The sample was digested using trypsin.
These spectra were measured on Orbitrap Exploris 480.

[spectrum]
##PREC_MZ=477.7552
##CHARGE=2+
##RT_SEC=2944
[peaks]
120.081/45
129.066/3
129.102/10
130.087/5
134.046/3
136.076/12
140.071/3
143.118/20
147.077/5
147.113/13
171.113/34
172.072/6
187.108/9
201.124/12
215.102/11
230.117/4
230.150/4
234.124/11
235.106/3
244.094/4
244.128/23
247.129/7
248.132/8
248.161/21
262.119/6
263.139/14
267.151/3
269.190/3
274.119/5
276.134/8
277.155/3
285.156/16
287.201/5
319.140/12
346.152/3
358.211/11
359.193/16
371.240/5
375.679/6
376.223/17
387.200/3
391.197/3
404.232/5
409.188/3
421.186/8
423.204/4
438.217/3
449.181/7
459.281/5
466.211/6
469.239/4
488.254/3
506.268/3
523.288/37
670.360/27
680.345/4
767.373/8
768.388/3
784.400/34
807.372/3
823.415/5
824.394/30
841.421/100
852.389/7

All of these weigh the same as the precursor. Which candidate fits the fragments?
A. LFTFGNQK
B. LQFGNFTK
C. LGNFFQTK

The peptide is LGNFFQTK (C). Compare the matched b and y ions: 3 for A, 3 for B and 9 for C.

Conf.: confident, 99%
Peak assignments:
m/z 147.113: y1
m/z 248.161: y2
m/z 376.223: y3
m/z 523.288: y4
m/z 670.360: y5
m/z 784.400: y6
m/z 841.421: y7
m/z 171.113: b2
m/z 285.156: b3
m/z 129.102: y1-H2O
m/z 130.087: y1-NH3
m/z 230.150: y2-H2O
m/z 358.211: y3-H2O
m/z 359.193: y3-NH3
m/z 767.373: y6-NH3
m/z 823.415: y7-H2O
m/z 824.394: y7-NH3
m/z 143.118: a2
m/z 469.239: p-NH3^2
m/z 172.072: internal GN
m/z 234.124: internal NF-CO
m/z 262.119: internal NF
m/z 276.134: internal FQ
m/z 319.140: internal GNF
m/z 409.188: internal NFF
m/z 423.204: internal FFQ
m/z 466.211: internal GNFF
m/z 120.081: immonium F